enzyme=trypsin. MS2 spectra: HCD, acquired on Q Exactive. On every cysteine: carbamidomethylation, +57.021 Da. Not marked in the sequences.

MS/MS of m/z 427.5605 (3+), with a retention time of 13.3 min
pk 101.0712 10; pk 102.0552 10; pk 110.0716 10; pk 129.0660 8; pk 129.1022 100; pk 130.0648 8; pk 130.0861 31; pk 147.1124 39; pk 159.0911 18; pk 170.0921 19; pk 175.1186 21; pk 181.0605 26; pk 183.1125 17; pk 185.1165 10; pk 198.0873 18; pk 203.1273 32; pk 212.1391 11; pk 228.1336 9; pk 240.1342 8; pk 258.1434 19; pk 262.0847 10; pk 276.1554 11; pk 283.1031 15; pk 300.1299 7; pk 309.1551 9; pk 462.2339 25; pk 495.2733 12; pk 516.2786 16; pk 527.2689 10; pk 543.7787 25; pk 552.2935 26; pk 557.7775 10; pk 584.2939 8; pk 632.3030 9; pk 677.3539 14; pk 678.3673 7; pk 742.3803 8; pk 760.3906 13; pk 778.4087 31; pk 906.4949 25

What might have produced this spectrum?
1. LNM[+15.9949]KTSKWEK (very strong, 99%)

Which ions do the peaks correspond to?
147.1124 y1, 276.1554 y2, 462.2339 y3, 677.3539 y5, 778.4087 y6, 906.4949 y7, 527.2689 y8²⁺, 584.2939 y9²⁺, 228.1336 b2, 129.1022 y1-H2O, 130.0861 y1-NH3, 258.1434 y2-H2O, 760.3906 y6-H2O, 495.2733 y8-CH4SO²⁺, 552.2935 y9-CH4SO²⁺, 102.0552 immonium E, 159.0911 immonium W

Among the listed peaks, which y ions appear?
y1, y2, y3, y5, y6, y7, y8 and y9.